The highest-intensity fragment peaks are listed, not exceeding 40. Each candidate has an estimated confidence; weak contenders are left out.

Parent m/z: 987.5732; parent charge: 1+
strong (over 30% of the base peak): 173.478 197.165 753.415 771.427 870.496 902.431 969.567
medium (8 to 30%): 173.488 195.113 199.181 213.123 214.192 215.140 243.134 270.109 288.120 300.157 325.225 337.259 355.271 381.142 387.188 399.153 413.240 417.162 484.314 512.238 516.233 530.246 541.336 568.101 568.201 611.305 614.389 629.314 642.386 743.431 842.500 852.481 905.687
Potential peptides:
1) KIIEGTEVV - confident
Precursor mass error: +1.1 ppm; Explained intensity: 56%; Backbone bonds with an ion: 6 of 8; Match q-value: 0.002; Taxon: Homo sapiens; Order taken from the database: K1-I3
Explained peaks: 870.496: b_8; 771.427: b_7; 969.567: parent-18; 753.415: b_7-18; 842.500: a_8; 484.314: b_4; 417.162: int. EGTE; 852.481: b_8-18; 743.431: a_7; 614.389: a_6; 355.271: b_3; 541.336: b_5; 300.157: int. IEG; 214.192: a_2; 270.109: int. EGT-18; 413.240: int. IIEG; 387.188: int. GTEV; 642.386: b_6; 288.120: int. EGT

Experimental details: Biological source: Homo sapiens. Experimental condition: run type: fraction series; strain: SK-N-MC expressing HLA-A*02:01; material: cells; health: Ewing sarcoma; treatment: untreated; extract: HLA class I peptides (bb7.2 immunoprecipitation); fraction: 6. The spectra come from peptides that were not subjected to protease digestion. Spectrometer: Orbitrap Fusion.